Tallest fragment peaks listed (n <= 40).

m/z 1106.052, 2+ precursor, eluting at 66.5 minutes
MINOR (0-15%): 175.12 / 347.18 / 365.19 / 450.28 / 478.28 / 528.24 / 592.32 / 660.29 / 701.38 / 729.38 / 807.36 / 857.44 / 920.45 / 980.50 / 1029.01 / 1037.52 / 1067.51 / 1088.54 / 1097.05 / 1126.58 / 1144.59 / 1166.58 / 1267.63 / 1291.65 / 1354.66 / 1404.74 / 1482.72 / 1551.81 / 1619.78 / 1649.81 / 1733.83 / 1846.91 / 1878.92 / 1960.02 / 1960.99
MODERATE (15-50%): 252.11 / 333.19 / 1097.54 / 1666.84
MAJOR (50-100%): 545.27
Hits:
1. HNLINHQSTVFLFDPDTGR, 0.99
Explained intensity: 98% | Cleavages seen: 16 of 18 | Observed mass: 2210.089 Da | Order taken from the database: P15-D16, T17-G18
Fragment ions: y1 = 175.12; b2 = 252.11; y3 = 333.19; b3-H2O = 347.18; b3 = 365.19; a4 = 450.28; b4 = 478.28; y5-NH3 = 528.24; y5 = 545.27; b5 = 592.32; y6 = 660.29; a6 = 701.38; b6 = 729.38; y7 = 807.36; b7 = 857.44; y8 = 920.45; y17^2 = 980.50; y18-NH3^2 = 1029.01; y18^2 = 1037.52; y9 = 1067.51; precursor-H2O^2 = 1097.05; precursor-NH3^2 = 1097.54; b10-H2O = 1126.58; b10 = 1144.59; y10 = 1166.58; y11 = 1267.63; b11 = 1291.65; y12 = 1354.66; b12 = 1404.74; y13 = 1482.72; b13 = 1551.81; y14 = 1619.78; b14-NH3 = 1649.81; b14 = 1666.84; y15 = 1733.83; y16 = 1846.91; b16 = 1878.92

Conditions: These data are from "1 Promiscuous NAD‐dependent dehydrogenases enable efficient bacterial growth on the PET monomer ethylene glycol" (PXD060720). This one is from Paracoccus denitrificans SD1. Digestion: trypsin. Instrument = Orbitrap Exploris 480; fragmentation = HCD.